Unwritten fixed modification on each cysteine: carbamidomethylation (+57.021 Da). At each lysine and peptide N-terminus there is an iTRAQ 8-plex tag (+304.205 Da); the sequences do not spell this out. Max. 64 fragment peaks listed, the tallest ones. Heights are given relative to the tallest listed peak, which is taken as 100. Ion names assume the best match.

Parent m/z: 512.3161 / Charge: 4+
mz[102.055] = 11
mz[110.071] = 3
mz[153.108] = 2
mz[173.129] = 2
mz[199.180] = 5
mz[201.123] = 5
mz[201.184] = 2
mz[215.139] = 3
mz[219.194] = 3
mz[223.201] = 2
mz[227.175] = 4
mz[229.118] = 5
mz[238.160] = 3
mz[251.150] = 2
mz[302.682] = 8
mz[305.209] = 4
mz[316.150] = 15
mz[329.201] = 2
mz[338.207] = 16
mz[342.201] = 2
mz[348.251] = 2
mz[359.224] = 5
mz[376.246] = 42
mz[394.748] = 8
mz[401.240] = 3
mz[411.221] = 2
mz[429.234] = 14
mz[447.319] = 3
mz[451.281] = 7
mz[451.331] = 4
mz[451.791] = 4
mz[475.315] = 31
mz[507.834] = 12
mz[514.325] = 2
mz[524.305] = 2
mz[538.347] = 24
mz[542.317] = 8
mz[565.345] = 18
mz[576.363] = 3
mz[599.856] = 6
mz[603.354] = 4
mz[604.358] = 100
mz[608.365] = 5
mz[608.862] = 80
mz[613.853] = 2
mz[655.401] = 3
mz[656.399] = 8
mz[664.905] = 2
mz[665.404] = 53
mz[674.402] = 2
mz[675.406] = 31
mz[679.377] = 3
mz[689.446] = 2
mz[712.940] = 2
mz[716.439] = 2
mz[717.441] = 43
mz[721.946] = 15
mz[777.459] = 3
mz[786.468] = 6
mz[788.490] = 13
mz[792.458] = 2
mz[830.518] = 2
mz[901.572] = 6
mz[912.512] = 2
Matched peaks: {"y(2)": 538.347, "y(3)": 675.406, "y(3)^2": 338.207, "y(4)": 788.490, "y(4)^2": 394.748, "y(5)": 901.572, "y(6)^2": 507.834, "y(7)^2": 565.345, "y(8)^2": 608.862, "y(9)^2": 665.404, "y(10)^2": 721.946, "y(11)^2": 786.468, "b(1)": 376.246, "b(2)": 475.315, "b(3)": 604.358, "b(4)": 717.441, "b(5)": 830.518, "y(3)-H2O^2": 329.201, "y(8)-H2O^2": 599.856, "y(9)-H2O^2": 656.399, "y(10)-H2O^2": 712.940, "y(11)-H2O^2": 777.459, "a(1)": 348.251, "a(2)": 447.319, "a(3)": 576.363, "a(4)": 689.446, "int. LS-CO": 173.129, "int. IL-CO": 199.180, "int. LS": 201.123, "int. IL": 227.175, "int. VE": 229.118, "int. LH": 251.150, "int. LSD": 316.150, "int. VEI": 342.201, "int. ILSD": 429.234, "imm E": 102.055, "imm H": 110.071, "intact tag": 305.209}
Candidate peptides: {"AVEILSDILLHSK": "confident, 99%"}
Monoisotopic mass: 2045.2346 Da
Intensity explained: 88%
Bond coverage: 11 of 12
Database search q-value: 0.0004
Protein: Mitochondrial processing peptidase (PTTT1_LOCUS9758, A0A8J9S0U3)
Organism: Phaeodactylum tricornutum
Measured neutral mass: 2045.235 Da
Residues the ladder does not order: S12-K13

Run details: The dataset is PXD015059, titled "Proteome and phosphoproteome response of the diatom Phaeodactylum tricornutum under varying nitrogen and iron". Derived from Phaeodactylum tricornutum. Sample details: material: cells. Digestion of the proteins employed trypsin. The peptides were measured on LTQ Orbitrap Velos.